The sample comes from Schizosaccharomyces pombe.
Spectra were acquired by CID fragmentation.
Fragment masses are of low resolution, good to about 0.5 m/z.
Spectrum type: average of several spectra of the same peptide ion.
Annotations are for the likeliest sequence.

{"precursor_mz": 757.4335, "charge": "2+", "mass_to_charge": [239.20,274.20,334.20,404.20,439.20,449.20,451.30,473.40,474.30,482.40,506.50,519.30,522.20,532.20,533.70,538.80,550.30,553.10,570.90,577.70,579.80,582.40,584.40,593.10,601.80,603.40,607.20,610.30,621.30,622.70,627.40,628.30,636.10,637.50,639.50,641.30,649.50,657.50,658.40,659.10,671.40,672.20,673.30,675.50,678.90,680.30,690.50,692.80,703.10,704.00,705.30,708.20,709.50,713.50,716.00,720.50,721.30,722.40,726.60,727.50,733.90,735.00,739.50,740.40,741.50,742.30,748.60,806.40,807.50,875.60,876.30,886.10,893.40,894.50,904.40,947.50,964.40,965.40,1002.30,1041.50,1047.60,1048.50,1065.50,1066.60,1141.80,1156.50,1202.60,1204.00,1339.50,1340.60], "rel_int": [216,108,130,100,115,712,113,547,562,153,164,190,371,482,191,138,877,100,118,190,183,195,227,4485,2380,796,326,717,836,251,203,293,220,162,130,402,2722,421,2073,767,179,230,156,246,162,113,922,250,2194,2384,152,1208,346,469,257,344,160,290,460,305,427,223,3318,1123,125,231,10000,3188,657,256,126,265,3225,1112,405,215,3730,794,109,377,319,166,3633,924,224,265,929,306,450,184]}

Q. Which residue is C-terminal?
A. R, that is, arginine.

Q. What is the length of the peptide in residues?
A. It contains 14 residues.

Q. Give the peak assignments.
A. 610.30: y(5); 806.40: y(7); 893.40: y(8); 964.40: y(9); 1065.50: y(10); 1202.60: y(11); 601.80: y(11)²⁺; 658.40: y(12)²⁺; 449.20: b(4); 550.30: b(5); 621.30: b(6); 904.40: b(9); 1041.50: b(10); 947.50: y(9)-NH3; 1047.60: y(10)-H2O; 649.50: y(12)-H2O²⁺; 532.20: b(5)-H2O; 603.40: b(6)-H2O; 522.20: a(5); 708.20: b(7) or y(13)²⁺; 748.60: prec-H2O²⁺; 807.50: y(7)+i; 894.50: y(8)+i; 965.40: y(9)+i; 1066.60: y(10)+i

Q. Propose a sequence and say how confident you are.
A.
1. VVIHTASPVHNLAR [99%]

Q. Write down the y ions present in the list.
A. y5, y7, y8, y9, y10, y11 and y12.